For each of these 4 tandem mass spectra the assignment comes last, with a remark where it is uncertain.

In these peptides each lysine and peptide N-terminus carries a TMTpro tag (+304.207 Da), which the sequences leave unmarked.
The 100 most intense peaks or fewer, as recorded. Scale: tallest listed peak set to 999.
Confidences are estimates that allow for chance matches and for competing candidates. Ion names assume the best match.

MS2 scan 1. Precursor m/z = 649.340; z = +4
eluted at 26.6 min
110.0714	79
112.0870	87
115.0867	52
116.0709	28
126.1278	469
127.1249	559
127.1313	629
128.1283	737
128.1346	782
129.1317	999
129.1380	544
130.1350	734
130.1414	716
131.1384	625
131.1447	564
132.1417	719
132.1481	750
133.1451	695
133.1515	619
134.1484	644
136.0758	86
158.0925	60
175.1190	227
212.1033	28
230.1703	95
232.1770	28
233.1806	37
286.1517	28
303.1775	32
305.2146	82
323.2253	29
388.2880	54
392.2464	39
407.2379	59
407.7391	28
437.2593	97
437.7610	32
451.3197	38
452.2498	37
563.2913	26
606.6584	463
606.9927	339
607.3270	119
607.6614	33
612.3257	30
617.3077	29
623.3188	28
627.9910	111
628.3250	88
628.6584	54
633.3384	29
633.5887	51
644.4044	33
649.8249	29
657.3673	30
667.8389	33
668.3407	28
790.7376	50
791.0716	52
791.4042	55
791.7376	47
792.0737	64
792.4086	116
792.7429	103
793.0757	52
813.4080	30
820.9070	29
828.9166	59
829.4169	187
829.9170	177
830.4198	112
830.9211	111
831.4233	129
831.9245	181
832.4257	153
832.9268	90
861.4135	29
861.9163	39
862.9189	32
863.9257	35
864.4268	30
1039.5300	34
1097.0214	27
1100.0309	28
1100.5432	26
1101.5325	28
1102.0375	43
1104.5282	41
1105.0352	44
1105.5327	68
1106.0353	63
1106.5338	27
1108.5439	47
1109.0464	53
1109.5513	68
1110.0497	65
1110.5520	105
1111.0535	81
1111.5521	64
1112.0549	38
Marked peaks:
ion	m/z
y1	175.1190
y2	303.1775
y11++	861.4135
b1	392.2464
b5++	437.2593
b9++	667.8389
y1-NH3	158.0925
y2-NH3	286.1517
y11-CH4SO++	829.4169
b3-NH3	644.4044
parent-CH4SO++++	633.3384
imm. R-NH3	112.0870
imm. Y	136.0758
cleaved tag	305.2146
tag reporter	126.1278
tag reporter	127.1249
tag reporter	127.1313
tag reporter	128.1283
tag reporter	128.1346
tag reporter	129.1317
tag reporter	129.1380
tag reporter	130.1350
tag reporter	130.1414
tag reporter	131.1384
tag reporter	131.1447
tag reporter	132.1417
tag reporter	132.1481
tag reporter	133.1451
tag reporter	133.1515
tag reporter	134.1484
b5++ isotope	437.7610
parent-CH4SO++++ isotope	633.5887
b9++ isotope	668.3407
y11-CH4SO++ isotope	829.9170
y11-CH4SO++ 2nd isotope	830.4198
y11-CH4SO++ 3rd isotope	830.9211
y11++ isotope	861.9163
Best hit: SIRPDNMSEYSKQM(+15.99)QR (prob. 80%); else SIRPDNM(+15.99)SEYSKQMQR (prob. 20%)
Positional isomers that this scan does not fully resolve.

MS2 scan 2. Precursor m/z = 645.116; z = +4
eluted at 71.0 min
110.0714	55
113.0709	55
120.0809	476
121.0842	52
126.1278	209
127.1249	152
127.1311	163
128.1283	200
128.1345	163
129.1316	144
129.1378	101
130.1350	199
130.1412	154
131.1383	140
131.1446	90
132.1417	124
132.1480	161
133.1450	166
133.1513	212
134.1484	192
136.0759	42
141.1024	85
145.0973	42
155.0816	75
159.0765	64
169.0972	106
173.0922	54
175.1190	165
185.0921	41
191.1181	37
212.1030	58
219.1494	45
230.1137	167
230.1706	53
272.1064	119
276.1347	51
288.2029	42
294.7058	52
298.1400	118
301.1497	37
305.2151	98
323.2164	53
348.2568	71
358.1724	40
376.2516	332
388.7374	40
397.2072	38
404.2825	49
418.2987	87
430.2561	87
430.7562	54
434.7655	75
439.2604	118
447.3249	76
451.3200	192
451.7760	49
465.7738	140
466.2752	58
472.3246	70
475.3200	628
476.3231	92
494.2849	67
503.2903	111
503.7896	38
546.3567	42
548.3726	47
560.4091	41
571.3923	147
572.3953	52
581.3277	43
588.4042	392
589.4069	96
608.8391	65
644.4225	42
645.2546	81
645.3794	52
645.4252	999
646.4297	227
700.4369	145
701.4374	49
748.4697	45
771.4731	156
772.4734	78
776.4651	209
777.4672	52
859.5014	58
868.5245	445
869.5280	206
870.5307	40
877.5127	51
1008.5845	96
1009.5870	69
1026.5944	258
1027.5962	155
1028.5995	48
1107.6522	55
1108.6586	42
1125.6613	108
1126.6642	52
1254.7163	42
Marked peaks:
ion	m/z
y1	175.1190
y2	288.2029
y4	472.3246
y5	571.3923
y6	700.4369
y7	771.4731
y8	868.5245
y8++	434.7655
y10	1026.5944
y11	1125.6613
b1	376.2516
b2	475.3200
b3	588.4042
b5	776.4651
b6	877.5127
y10-H2O	1008.5845
y11-H2O	1107.6522
y12-H2O	1254.7163
b6-H2O	859.5014
a1	348.2568
a2	447.3249
a3	560.4091
a5	748.4697
internal-PA-CO	141.1024
internal-TA-CO	145.0973
internal-TA-H2O	155.0816
internal-TG	159.0765
internal-PA	169.0972
internal-TA	173.0922
internal-TAG-H2O	212.1030
internal-TAG	230.1137
internal-GAF	276.1347
internal-PAE	298.1400
internal-TAGA	301.1497
internal-PAEV	397.2072
internal-PAEVAL	581.3277
imm. F	120.0809
cleaved tag	305.2151
tag reporter	126.1278
tag reporter	127.1249
tag reporter	127.1311
tag reporter	128.1283
tag reporter	128.1345
tag reporter	129.1316
tag reporter	129.1378
tag reporter	130.1350
tag reporter	130.1412
tag reporter	131.1383
tag reporter	131.1446
tag reporter	132.1417
tag reporter	132.1480
tag reporter	133.1450
tag reporter	133.1513
tag reporter	134.1484
imm. F isotope	121.0842
b2 isotope	476.3231
y5 isotope	572.3953
b3 isotope	589.4069
y6 isotope	701.4374
y7 isotope	772.4734
b5 isotope	777.4672
y8 isotope	869.5280
y8 2nd isotope	870.5307
y10-H2O isotope	1009.5870
y10 isotope	1027.5962
y10 2nd isotope	1028.5995
y11-H2O isotope	1108.6586
y11 isotope	1126.6642
Best hit: AVIGMTAGATGAFVGTPAEVALIR (prob. 99%)
Explained intensity: 73%
Protein match: Mitochondrial 2-oxoglutarate/malate carrier protein (SLC25A11, Q02978)
Residues whose order the peaks leave open: G4-M5, A7-F13, G15-T16, A21-L22

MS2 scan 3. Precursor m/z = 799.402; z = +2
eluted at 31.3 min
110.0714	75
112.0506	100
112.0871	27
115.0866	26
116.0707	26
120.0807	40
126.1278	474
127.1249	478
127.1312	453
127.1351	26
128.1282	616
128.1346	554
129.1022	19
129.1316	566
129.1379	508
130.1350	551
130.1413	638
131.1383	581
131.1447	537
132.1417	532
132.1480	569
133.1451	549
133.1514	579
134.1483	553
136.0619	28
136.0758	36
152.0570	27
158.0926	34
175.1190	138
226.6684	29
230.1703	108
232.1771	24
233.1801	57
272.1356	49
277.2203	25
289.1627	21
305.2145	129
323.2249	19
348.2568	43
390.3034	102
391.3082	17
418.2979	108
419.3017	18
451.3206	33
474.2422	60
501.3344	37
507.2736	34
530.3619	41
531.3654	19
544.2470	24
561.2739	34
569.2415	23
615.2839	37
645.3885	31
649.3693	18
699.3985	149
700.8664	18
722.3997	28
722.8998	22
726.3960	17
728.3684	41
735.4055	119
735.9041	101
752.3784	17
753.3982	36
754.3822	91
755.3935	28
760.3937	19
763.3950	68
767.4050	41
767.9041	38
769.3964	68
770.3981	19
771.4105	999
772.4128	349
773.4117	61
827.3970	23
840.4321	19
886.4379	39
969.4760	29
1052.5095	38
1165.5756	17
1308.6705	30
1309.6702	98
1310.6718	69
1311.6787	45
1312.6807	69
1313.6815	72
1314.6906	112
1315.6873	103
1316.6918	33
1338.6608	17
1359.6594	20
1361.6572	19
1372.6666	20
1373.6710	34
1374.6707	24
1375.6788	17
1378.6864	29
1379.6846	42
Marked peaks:
ion	m/z
y1	175.1190
y2	289.1627
y4	474.2422
y5	561.2739
y7	771.4105
y8	886.4379
b1	418.2979
b4	827.3970
y1-NH3	158.0926
y2-NH3	272.1356
y5-NH3	544.2470
y7-H2O	753.3982
y7-NH3	754.3822
y9-CH4SO	969.4760
b2-CH4SO	501.3344
b4-CH4SO	763.3950
a1	390.3034
parent-CH4SO++	767.4050
imm. R-NH3	112.0871
cleaved tag	305.2145
tag reporter	126.1278
tag reporter	127.1249
tag reporter	127.1312
tag reporter	127.1351
tag reporter	128.1282
tag reporter	128.1346
tag reporter	129.1316
tag reporter	129.1379
tag reporter	130.1350
tag reporter	130.1413
tag reporter	131.1383
tag reporter	131.1447
tag reporter	132.1417
tag reporter	132.1480
tag reporter	133.1451
tag reporter	133.1514
tag reporter	134.1483
a1 isotope	391.3082
b1 isotope	419.3017
parent-CH4SO++ isotope	767.9041
y7 isotope	772.4128
y7 2nd isotope	773.4117
Best hit: LM(+15.99)M(+15.99)DPLSGQNR (prob. 99%)
Explained intensity: 82%
Protein match: Heterogeneous nuclear ribonucleoprotein R (HNRNPR, O43390)
Residues whose order the peaks leave open: P5-L6, G8-Q9

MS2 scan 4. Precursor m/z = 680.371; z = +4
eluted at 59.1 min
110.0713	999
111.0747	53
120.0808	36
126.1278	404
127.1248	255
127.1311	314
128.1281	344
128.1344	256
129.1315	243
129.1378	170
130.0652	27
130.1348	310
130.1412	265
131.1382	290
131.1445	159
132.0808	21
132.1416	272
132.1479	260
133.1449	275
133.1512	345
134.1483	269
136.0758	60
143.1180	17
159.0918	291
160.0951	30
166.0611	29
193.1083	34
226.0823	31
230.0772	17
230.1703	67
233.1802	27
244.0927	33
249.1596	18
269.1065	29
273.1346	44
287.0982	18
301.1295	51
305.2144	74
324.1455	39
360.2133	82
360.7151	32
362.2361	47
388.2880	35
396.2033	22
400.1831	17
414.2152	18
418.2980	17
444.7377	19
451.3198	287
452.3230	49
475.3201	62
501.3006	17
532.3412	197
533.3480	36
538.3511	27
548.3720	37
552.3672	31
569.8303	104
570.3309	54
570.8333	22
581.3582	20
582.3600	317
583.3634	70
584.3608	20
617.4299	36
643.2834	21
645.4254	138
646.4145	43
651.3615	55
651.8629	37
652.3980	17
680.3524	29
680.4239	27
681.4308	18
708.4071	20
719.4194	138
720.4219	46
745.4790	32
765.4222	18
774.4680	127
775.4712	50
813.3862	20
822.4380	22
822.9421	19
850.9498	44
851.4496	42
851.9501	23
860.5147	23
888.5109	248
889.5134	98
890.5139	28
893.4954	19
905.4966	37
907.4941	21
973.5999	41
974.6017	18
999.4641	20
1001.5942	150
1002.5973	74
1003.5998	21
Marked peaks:
ion	m/z
y1	451.3198
y2	582.3600
y3	719.4194
y3++	360.2133
y4	905.4966
b1	362.2361
b2	475.3201
b3	532.3412
b4	645.4254
b5	774.4680
b6	888.5109
b7	1001.5942
b8++	569.8303
b9++	651.3615
b12++	822.4380
b13++	850.9498
b14++	907.4941
y4-NH3++	444.7377
a4	617.4299
a6	860.5147
a7	973.5999
internal-EN-H2O	226.0823
internal-ND	230.0772
internal-EN	244.0927
internal-HM	269.1065
internal-HY-CO	273.1346
internal-NDG	287.0982
internal-HY	301.1295
internal-WH	324.1455
internal-LNDG	400.1831
internal-IHY	414.2152
imm. H	110.0713
imm. Y	136.0758
imm. W	159.0918
cleaved tag	305.2144
tag reporter	126.1278
tag reporter	127.1248
tag reporter	127.1311
tag reporter	128.1281
tag reporter	128.1344
tag reporter	129.1315
tag reporter	129.1378
tag reporter	130.1348
tag reporter	130.1412
tag reporter	131.1382
tag reporter	131.1445
tag reporter	132.1416
tag reporter	132.1479
tag reporter	133.1449
tag reporter	133.1512
tag reporter	134.1483
imm. H isotope	111.0747
imm. W isotope	160.0951
y3++ isotope	360.7151
y1 isotope	452.3230
b3 isotope	533.3480
b8++ isotope	570.3309
b8++ 2nd isotope	570.8333
y2 isotope	583.3634
b9++ isotope	651.8629
y3 isotope	720.4219
b5 isotope	775.4712
b12++ isotope	822.9421
b13++ isotope	851.4496
b13++ 2nd isotope	851.9501
b6 isotope	889.5134
b6 2nd isotope	890.5139
a7 isotope	974.6017
b7 isotope	1002.5973
b7 2nd isotope	1003.5998
Best hit: GIGIENIHYLNDGLWHMK (prob. 99%)
Explained intensity: 92%
Residues whose order the peaks leave open: L10-D12

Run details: Sample organism: Homo sapiens. LNCaP nuclear lysates treated with RNA ligands; SPROX, TPP or triple helix pulldown; iFASP digestion, TMT 16-plex labelling, offline C18 cleanup; LC-MS/MS on Orbitrap Exploris 480. Conditions of this sample: strain: LNCaP; material: nuclear lysate. The peptides come from proteins digested with trypsin. Instrument and fragmentation method: Orbitrap Exploris 480, HCD.